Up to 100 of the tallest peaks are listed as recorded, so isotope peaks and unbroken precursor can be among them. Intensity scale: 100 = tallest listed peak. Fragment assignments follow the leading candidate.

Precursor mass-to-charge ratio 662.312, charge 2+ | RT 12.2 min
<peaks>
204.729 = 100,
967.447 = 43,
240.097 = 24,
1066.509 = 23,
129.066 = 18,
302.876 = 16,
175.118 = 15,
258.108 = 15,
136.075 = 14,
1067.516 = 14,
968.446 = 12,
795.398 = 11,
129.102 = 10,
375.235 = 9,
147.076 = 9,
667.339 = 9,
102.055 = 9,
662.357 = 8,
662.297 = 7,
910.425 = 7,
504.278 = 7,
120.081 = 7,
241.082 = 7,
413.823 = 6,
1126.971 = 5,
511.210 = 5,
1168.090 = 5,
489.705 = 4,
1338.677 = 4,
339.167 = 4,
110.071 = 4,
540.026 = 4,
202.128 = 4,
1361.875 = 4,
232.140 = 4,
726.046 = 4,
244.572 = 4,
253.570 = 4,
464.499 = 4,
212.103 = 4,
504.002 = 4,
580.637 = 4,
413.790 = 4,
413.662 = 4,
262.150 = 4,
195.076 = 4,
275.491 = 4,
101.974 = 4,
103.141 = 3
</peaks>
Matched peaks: [(175.118, "y1 +R"), (375.235, "y3 +TV"), (504.278, "y4 +Q(deam)"), (667.339, "y5 +Y"), (795.398, "y6 +Q"), (910.425, "y7 +D"), (967.447, "y8 +G"), (1066.509, "y9 +V"), (258.108, "b2 +EQ"), (240.097, "b2-H2O"), (241.082, "b2-NH3"), (339.167, "b3-H2O"), (511.210, "b5-H2O"), (102.055, "a1"), (136.075, "immonium Y"), (968.446, "y8 isotope"), (1067.516, "y9 isotope")]
Assignment: EQVGDQYQ(deam)TVR [high]
PTMs: deamidation on Q8
Formula: C55H86N16O22
Monoisotopic mass: 1322.6103 Da
Matched intensity: 45%
Bonds covered: 8 of 10
Protein: Laminin subunit beta-2 (Lamb2, Q61292)
Organism: Mus musculus
Neutral mass: 1322.609 Da
Residues whose order the peaks leave open: E1-Q2, T9-V10

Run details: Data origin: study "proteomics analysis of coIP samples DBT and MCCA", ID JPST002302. Origin (species): Mus musculus. Conditions of this sample: treatment: anti-MCCA antibody pull-down. enzyme=trypsin. Which instrument and fragmentation? Q Exactive and HCD.